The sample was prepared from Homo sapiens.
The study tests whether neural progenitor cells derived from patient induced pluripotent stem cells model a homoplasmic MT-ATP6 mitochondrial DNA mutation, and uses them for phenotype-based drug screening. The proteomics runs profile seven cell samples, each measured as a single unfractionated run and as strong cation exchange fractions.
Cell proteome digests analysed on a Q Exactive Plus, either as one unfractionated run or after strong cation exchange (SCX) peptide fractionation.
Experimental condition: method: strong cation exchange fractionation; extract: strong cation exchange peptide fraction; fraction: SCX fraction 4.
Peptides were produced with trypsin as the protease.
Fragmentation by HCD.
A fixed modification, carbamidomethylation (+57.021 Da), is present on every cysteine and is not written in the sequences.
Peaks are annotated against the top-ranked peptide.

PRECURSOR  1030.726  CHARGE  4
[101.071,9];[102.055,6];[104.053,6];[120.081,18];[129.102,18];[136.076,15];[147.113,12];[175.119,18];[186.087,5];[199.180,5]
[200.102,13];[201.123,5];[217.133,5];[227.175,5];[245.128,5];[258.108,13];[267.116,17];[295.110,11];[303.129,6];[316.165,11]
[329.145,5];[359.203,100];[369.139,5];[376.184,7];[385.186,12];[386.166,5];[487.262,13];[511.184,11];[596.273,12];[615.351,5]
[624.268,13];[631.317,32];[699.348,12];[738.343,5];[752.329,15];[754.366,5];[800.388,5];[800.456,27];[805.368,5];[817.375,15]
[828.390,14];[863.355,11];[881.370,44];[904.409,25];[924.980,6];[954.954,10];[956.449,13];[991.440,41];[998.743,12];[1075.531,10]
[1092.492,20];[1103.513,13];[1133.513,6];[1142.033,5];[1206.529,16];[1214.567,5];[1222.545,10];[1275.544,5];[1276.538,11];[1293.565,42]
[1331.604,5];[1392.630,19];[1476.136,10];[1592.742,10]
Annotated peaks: 175.119 -> y(1) +R, 359.203 -> y(3) +PS, 487.262 -> y(4) +Q, 631.317 -> y(6) +GS, 817.375 -> y(8) +GE, 904.409 -> y(9) +S, 991.440 -> y(10) +S, 1092.492 -> y(11) +T, 1206.529 -> y(12) +N, 1293.565 -> y(13) +S, 1392.630 -> y(14) +V, 1592.742 -> y(16) +SL, 1142.033 -> y(23)++, 295.110 -> b(2) +MY, 511.184 -> b(4) +TD, 624.268 -> b(5) +I, 752.329 -> b(6) +Q, 881.370 -> b(7) +E, 1222.545 -> b(10) +PML, 1275.544 -> y(13)-H2O, 1276.538 -> y(13)-NH3, 1133.513 -> y(23)-NH3++, 863.355 -> b(7)-H2O, 267.116 -> a(2), 596.273 -> a(5), 200.102 -> internal-AQ, 201.123 -> internal-LS, 217.133 -> internal-PF-CO, 245.128 -> internal-PF, 258.108 -> internal-QE, 303.129 -> internal-SNT, 316.165 -> internal-PFA, 329.145 -> internal-AQE, 386.166 -> internal-QEQ, 615.351 -> internal-PFASLV, 101.071 -> imm(Q), 102.055 -> imm(E), 104.053 -> imm(M), 120.081 -> imm(F), 136.076 -> imm(Y)
Shortlist:
1. MYTDIQEPMLSAAQEQFGGNPFASLVSNTSSGEGSQPSR at M+1 - 90%
PTMs: none; Chemical formula: C174H268N48O64S2; Share of listed intensity explained: 74%; Taxon: Homo sapiens; Measured neutral mass: 4118.875 Da (M+1 peak); Order not fixed by the main ion series: M1-Y2, T3-D4, P8-L10, S11-Q16, F17-A23, S24-L25, G32-E33, G34-S35, P37-S38